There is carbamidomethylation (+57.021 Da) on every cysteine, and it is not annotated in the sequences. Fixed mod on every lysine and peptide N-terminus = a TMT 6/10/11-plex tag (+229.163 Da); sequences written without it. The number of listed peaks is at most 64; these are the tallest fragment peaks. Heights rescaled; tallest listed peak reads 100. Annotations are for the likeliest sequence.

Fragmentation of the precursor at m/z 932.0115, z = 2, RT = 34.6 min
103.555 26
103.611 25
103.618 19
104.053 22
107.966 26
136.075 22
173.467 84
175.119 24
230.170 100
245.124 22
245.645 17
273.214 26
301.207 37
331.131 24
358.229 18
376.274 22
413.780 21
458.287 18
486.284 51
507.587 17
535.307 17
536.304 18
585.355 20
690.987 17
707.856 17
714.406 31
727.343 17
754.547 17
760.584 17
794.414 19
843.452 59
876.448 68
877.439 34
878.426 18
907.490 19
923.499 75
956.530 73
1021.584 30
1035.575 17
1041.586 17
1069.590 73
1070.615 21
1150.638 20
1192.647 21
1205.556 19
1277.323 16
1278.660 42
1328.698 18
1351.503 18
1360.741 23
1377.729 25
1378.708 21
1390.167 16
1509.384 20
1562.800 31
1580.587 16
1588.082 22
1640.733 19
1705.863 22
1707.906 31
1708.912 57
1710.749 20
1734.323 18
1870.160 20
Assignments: 175.119 [y1], 794.414 [y6], 907.490 [y7], 1278.660 [y10], 1377.729 [y11], 1562.800 [y13], 301.207 [b1], 358.229 [b2], 486.284 [b3], 585.355 [b4], 714.406 [b5], 843.452 [b6], 956.530 [b7], 1069.590 [b8], 1360.741 [b10], 245.124 [y2-NH3], 273.214 [a1], 458.287 [a3], 923.499 [p-NH3^2], 136.075 [Imm-Y], 230.170 [whole tag]
Best hit: AGQVEELLYQLQSR 0.99
Modifications: only the fixed ones; Formula: C79[13C]4H136N21[15N]O26; Precursor mass error: -0.9 ppm; Backbone bonds with an ion: 10 of 13; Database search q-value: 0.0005; Source protein: Kinesin associated protein (KAP, Q5G8B9); Protein positions: 81-94; Organism: Chlamydomonas reinhardtii; Neutral mass: 1862.008 Da

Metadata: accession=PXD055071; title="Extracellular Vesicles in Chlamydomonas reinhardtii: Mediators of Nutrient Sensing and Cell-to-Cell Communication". The sample was obtained from Chlamydomonas reinhardtii. Recorded for this sample: material: extracellular vesicles from culture medium. Protease used: trypsin. The fragmentation method was HCD, and the measurements were made on Orbitrap Fusion.